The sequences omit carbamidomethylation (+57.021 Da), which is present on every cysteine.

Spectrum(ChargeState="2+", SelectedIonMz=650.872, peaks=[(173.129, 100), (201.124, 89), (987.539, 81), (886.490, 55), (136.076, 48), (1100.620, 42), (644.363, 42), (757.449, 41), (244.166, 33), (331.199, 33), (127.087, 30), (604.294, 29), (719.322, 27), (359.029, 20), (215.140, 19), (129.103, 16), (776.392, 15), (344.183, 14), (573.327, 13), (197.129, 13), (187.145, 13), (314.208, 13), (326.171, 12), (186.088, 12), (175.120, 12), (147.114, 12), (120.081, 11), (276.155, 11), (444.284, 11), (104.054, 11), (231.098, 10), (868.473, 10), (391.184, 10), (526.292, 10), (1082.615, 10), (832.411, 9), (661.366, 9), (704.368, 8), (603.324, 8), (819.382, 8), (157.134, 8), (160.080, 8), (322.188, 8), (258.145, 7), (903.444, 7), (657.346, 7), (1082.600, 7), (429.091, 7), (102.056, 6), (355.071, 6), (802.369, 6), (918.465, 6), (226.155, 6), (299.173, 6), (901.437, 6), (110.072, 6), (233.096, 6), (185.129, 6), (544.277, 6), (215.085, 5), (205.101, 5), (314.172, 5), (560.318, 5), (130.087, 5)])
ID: SLLTEIAELSPK 0.99
Modifications: none; Elemental formula: C58H101N13O20; Calculated mass: 1299.7286 Da; Intensity explained: 65%; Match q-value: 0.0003; Protein: Alkyl hydroperoxide reductase subunit F (ahpF, A0A7H8UJW1); Protein positions: 38-49; Order taken from the database: S1-L2
Identified fragments: 102.056 = immonium E | 129.103 = y1-H2O | 130.087 = y1-NH3 | 147.114 = y1 | 157.134 = internal IA-CO | 173.129 = a2 | 185.129 = internal IA | 187.145 = internal LT-CO | 197.129 = internal LT-H2O | 201.124 = b2 | 215.140 = internal LT | 226.155 = y2-H2O | 231.098 = internal TE | 244.166 = y2 | 314.172 = y3-NH3 | 314.208 = b3 | 326.171 = internal LTE-H2O | 331.199 = y3 | 344.183 = internal LTE | 444.284 = y4 | 526.292 = b5-H2O | 573.327 = y5 | 644.363 = y6 | 757.449 = y7 | 868.473 = y8-H2O | 886.490 = y8 | 987.539 = y9 | 1082.615 = y10-H2O | 1100.620 = y10

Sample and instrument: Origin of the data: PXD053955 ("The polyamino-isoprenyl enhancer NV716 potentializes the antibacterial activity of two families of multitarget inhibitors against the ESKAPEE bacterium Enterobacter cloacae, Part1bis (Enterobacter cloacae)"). The sample was taken from Enterobacter cloacae. Enzyme used for proteolysis: trypsin. Instrument = Q Exactive Plus. Fragment peaks have been charge-reduced to 1+ wherever their charge could be determined.